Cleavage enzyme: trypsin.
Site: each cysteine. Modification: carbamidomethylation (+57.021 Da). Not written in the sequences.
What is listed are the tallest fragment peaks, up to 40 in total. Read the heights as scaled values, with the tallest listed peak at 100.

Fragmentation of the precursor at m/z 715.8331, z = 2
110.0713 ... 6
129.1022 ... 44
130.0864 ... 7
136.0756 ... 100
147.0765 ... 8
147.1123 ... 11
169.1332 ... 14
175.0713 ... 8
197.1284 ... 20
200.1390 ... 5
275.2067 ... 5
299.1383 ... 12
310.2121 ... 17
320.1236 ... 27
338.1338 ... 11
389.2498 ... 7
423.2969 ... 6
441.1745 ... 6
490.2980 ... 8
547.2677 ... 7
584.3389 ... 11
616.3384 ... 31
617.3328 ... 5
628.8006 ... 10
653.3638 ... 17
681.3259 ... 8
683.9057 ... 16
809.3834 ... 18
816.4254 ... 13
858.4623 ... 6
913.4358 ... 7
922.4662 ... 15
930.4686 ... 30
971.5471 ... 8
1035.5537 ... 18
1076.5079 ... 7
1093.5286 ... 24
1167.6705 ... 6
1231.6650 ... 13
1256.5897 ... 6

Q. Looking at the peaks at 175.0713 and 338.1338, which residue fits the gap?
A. The observed gap, 163.0625, agrees with the residue mass of tyrosine (Y), 163.0633.

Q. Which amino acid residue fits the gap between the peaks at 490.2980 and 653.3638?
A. Gap of 163.0658 observed, consistent with residue mass 163.0633 for tyrosine (Y).

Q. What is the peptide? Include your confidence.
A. SSYYNYYTNKK [99%]

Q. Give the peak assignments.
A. 147.1123 y(1), 275.2067 y(2), 389.2498 y(3), 490.2980 y(4), 653.3638 y(5), 816.4254 y(6), 930.4686 y(7), 1093.5286 y(8), 547.2677 y(8)^2, 1256.5897 y(9), 628.8006 y(9)^2, 175.0713 b(2), 338.1338 b(3), 129.1022 y(1)-H2O, 130.0864 y(1)-NH3, 913.4358 y(7)-NH3, 1076.5079 y(8)-NH3, 320.1236 b(3)-H2O, 147.0765 a(2), 441.1745 internal-YYN, 136.0756 Imm-Y
Likely also present: KAPVLIQTSM[+15.9949]GAAK [z=2] - 200.1390 b(2), 681.3259 y(7), 809.3834 y(8), 922.4662 y(9), 1035.5537 y(10), 1231.6650 y(12)